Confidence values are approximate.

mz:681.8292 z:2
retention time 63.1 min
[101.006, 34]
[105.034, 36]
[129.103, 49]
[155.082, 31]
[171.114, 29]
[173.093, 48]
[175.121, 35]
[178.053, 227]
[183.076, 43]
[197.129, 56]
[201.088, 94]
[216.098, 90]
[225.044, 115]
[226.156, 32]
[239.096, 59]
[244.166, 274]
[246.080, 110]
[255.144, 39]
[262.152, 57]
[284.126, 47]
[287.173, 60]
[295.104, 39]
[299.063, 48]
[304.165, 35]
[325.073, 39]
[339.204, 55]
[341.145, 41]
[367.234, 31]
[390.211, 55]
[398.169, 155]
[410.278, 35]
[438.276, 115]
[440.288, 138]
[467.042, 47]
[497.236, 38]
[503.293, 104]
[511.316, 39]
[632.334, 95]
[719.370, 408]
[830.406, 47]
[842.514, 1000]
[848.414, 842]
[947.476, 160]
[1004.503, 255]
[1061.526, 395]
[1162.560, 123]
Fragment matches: a2 at 173.09 | y1 at 175.12 | b2-H2O at 183.08 | b2 at 201.09 | QS internal at 216.10 | y2 at 262.15 | b3-H2O at 284.13 | b4-H2O at 341.15 | y3 at 390.21 | b5-H2O at 398.17 | b6-H2O at 497.24 | y4 at 503.29 | y5 at 632.33 | y6 at 719.37 | y7-H2O at 830.41 | y7 at 848.41 | y8 at 947.48 | y9 at 1004.50 | y10 at 1061.53 | y11 at 1162.56
Peptide: EATGGVESELQSR
ID confidence: 99%
Precursor mass error: +1.1 ppm | Organism: Trypanosoma cruzi | Precursor neutral mass: 1361.644 Da | Stretches of unproven order: E1-A2

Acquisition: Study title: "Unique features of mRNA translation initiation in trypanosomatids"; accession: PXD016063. Organisms in this study: Leishmania tarentolae and Trypanosoma cruzi strain CL Brener. The digesting enzyme was trypsin. Source instrument: Q Exactive.